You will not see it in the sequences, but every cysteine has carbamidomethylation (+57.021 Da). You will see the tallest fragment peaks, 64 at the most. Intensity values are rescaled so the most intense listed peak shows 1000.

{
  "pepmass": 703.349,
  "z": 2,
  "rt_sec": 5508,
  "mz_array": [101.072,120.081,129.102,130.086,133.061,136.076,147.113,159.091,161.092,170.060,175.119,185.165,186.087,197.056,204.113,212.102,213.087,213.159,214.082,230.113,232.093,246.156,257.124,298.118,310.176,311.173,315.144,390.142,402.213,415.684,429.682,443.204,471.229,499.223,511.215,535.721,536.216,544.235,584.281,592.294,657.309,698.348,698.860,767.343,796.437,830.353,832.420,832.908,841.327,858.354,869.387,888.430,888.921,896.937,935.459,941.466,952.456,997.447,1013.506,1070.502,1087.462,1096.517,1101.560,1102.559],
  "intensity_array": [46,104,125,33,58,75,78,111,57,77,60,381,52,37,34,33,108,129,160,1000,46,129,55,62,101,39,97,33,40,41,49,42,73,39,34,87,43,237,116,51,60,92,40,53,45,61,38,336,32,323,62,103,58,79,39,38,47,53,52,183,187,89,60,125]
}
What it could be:
* ARQDWPDQVYK, probability 90%
PTMs: none
Molecular formula: C63H92N18O19
Explained intensity: 15%
Bond coverage: 6 of 10
Measured neutral mass: 1404.683 Da
Annotated peaks: 101.072 -> immonium Q | 129.102 -> y1-H2O | 130.086 -> y1-NH3 | 136.076 -> immonium Y | 147.113 -> y1 | 159.091 -> immonium W | 310.176 -> y2 | 471.229 -> b4 | 499.223 -> b8++ | 657.309 -> b5 | 869.387 -> b7 | 935.459 -> y7 | 997.447 -> b8 | 1096.517 -> b9

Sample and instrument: Conditions of this sample: organism: Synechococcus; treatment: cyanophage infection. Proteolysis was carried out with trypsin. Instrument and fragmentation method: Q Exactive, HCD.